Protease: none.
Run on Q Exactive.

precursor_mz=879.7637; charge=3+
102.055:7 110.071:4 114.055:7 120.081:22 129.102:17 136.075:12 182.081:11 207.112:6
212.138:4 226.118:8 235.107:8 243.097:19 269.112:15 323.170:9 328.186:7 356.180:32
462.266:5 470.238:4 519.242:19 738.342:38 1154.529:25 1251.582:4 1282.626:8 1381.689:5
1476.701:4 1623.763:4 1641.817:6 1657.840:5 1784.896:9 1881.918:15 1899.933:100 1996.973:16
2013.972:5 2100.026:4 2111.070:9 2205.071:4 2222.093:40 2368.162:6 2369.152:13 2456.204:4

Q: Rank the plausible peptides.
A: {"(ac)-AELYVKPGNKERGWNDPPQFSY": 0.99}

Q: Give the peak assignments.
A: 182.081 (y(1)); 269.112 (y(2)); 738.342 (y(6)); 1623.763 (y(13)); 114.055 (b(1)); 243.097 (b(2)); 356.180 (b(3)); 519.242 (b(4)); 1784.896 (b(15)); 1899.933 (b(16)); 1996.973 (b(17)); 2222.093 (b(19)); 2369.152 (b(20)); 2456.204 (b(21)); 1881.918 (b(16)-H2O); 2205.071 (b(19)-NH3); 328.186 (a(3)); 207.112 (FS-CO internal); 226.118 (PQ internal); 235.107 (FS internal); 323.170 (PPQ internal); 470.238 (PPQF internal); 102.055 (immonium E); 120.081 (immonium F); 136.075 (immonium Y)

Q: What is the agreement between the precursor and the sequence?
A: Calculation gives m/z 879.7626, hence an error of +1.3 ppm.

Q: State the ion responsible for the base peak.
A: That peak, m/z 1899.933, is b(16): the first 16 residues (AELYVKPGNKERGWND), charge 1+.

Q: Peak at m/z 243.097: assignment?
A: m/z 243.097 is due to b(2), that is, the first 2 residues (AE), charge 1+.